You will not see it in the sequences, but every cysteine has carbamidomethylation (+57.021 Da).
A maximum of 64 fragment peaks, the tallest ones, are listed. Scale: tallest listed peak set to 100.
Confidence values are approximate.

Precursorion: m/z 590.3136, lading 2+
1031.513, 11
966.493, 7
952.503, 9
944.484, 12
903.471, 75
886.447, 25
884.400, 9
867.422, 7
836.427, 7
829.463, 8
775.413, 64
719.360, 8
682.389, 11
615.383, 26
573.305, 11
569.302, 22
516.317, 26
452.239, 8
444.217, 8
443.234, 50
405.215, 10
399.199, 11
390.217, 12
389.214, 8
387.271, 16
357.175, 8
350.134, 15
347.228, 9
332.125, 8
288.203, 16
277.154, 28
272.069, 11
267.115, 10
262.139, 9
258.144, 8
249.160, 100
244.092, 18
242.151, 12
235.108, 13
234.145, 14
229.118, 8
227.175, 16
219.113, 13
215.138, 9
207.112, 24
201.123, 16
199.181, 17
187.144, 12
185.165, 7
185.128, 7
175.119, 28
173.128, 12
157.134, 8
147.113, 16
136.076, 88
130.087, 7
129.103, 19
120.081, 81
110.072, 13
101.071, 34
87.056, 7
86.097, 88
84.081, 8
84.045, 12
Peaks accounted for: immonium E-H2O (84.05), immonium L/I (86.10), immonium Q (101.07), immonium Y (136.08), y1 (175.12), internal-VE-CO (201.12), internal-VE (229.12), internal-LQ (242.15), a2 (249.16), b2 (277.15), y2 (288.20), y3 (387.27), b3 (405.22), y7-H2O^2+ (443.23), y7^2+ (452.24), y4 (516.32), y5 (615.38), y6 (775.41), y7-NH3 (886.45), y7 (903.47)
Suggested sequence: YLQCVEVLR
Confidence: 0.99
Formula: C52H86N14O15S | Precursor mass error: +0.7 ppm | Explained intensity: 57% | Bond coverage: 7 of 8 | Source protein: Peptidase S1 domain-containing protein (PSYICH_LOCUS6263, A0A9P0GDH4) | Residues: 236-244 | Precursor neutral mass: 1178.613 Da

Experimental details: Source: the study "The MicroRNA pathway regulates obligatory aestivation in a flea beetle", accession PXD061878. This sample is of Psylliodes chrysocephalus origin. Sample conditions: material: whole body, adult females (pool of 4). Digestion protease: trypsin. Peptides were fragmented with HCD and the spectra were recorded on Q Exactive.